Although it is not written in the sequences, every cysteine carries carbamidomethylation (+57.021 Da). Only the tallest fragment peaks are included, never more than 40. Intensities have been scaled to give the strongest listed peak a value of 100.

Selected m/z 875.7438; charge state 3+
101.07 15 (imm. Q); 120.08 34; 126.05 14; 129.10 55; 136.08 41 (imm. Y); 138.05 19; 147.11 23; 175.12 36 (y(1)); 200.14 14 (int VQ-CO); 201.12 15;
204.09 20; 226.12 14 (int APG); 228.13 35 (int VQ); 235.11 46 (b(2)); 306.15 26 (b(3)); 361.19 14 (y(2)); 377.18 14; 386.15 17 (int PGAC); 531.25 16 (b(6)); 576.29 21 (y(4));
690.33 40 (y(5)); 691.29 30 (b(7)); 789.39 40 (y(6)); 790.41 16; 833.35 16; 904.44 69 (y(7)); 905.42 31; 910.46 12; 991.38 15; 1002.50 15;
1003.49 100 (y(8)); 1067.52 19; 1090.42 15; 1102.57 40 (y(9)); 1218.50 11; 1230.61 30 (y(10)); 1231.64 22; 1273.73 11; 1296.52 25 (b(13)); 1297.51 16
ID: YAAPGACPYCGGAVQVVDVNSQWR
Estimated confidence: 0.99
Modifications: only the fixed ones
Theoretical neutral mass: 2624.1900 Da
Precursor error: +7.4 ppm
Intensity explained: 63%
Backbone bonds with an ion: 14 of 23
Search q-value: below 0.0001
From protein: Methionyl-tRNA synthetase (At5g10695, Q8RXY3)
Position in protein: 17-40
Order not shown by the fragments: Y1-A2, P4-A6, P8-A13, S21-Q22

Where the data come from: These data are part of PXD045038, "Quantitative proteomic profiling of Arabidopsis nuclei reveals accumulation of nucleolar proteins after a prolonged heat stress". The sample originates from Arabidopsis thaliana. The sample: strain: Col-0; material: seedling nuclei; time: 15-day-old seedlings; medium: MS medium with 1% sucrose; extract: nuclear protein extract. The digesting enzyme was trypsin. The measurements were made on Q Exactive Plus.